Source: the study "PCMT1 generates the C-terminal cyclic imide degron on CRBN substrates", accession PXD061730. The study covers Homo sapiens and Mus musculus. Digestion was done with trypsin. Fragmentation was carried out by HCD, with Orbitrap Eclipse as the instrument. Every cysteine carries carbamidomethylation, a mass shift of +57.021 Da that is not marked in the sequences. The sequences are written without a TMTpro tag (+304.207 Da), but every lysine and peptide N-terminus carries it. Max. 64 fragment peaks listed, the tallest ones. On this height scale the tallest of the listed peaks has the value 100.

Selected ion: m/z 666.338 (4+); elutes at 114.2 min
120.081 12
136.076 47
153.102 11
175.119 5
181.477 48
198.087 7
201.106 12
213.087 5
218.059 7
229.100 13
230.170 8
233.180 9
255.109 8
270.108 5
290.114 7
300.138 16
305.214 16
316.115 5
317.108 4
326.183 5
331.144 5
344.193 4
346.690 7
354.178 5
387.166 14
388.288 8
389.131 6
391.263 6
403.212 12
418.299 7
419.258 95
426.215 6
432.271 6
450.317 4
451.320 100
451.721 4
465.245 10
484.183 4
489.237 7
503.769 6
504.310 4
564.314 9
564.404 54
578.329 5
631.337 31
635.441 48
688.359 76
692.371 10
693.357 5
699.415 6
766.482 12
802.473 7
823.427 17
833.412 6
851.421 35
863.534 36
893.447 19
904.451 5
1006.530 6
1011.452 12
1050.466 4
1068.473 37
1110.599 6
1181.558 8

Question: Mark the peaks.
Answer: 451.320 (y1 +K); 564.404 (y2 +I); 635.441 (y3 +A); 766.482 (y4 +M); 863.534 (y5 +P); 432.271 (y5++); 1110.599 (y7 +SC); 419.258 (b1 +N); 631.337 (b3 +PD); 688.359 (b4 +G); 851.421 (b5 +Y); 1011.452 (b6 +C); 1068.473 (b7 +G); 1181.558 (b8 +L); 1006.530 (y6-NH3); 503.769 (y6-NH3++); 833.412 (b5-H2O); 1050.466 (b7-H2O); 391.263 (a1); 823.427 (a5); 201.106 (int. PM-CO); 213.087 (int. PD); 218.059 (int. CG); 229.100 (int. PM); 270.108 (int. PDG); 300.138 (int. PMA); 331.144 (int. CGL); 389.131 (int. CPM); 136.076 (imm Y); 305.214 (whole tag)

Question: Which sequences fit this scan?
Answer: NPDGYCGLGGTGVSCPMAIK
Estimated probability: 0.99